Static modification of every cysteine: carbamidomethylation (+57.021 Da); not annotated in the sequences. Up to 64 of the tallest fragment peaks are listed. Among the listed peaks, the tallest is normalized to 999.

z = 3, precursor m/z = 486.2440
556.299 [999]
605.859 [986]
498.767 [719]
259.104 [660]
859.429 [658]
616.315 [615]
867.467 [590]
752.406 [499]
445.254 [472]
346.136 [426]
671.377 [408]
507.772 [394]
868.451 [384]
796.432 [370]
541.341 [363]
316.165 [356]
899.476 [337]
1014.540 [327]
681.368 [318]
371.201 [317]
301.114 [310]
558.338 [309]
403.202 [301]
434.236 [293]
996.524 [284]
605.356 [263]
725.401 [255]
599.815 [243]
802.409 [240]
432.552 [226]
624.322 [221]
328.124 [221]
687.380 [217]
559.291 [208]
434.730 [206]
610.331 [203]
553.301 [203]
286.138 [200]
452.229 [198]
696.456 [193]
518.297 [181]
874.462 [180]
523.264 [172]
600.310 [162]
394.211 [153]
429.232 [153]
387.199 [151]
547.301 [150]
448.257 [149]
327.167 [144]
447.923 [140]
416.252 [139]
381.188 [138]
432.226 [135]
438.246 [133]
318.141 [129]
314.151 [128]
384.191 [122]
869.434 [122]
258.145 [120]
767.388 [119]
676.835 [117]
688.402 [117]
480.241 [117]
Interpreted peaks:
259.10: b3
316.17: int(PFA)
318.14: a4
328.12: b4-H2O
346.14: b4
381.19: int(ATAH)
416.25: y4
434.24: y9^2
438.25: int(HATK)
480.24: prec-H2O^3
498.77: y10-H2O^2
507.77: y10^2
547.30: y11-H2O^2
556.30: y11^2
559.29: int(PFAATA)
599.82: y12^2
676.84: y14-NH3^2
725.40: y7
796.43: y8
867.47: y9
996.52: y10-H2O
1014.54: y10
Top candidate: SGNSPFAATAHATKP
Confidence: almost certain, 99%
Modifications: none
Intensity explained: 40%
Cleavages seen: 7 of 14
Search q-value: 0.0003
Source protein: GMP synthase [glutamine-hydrolyzing] (guaA, Q1D5W6)
Residues: 152-166
Protein's organism: Myxococcus xanthus
Order not fixed by the main ion series: S1-N3, T9-H11, A12-P15

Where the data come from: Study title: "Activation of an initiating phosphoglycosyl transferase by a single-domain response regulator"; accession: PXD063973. Sample origin: Myxococcus xanthus DK 1622. Protease used: trypsin. Fragmentation was carried out by HCD, with Orbitrap Exploris 480 as the instrument.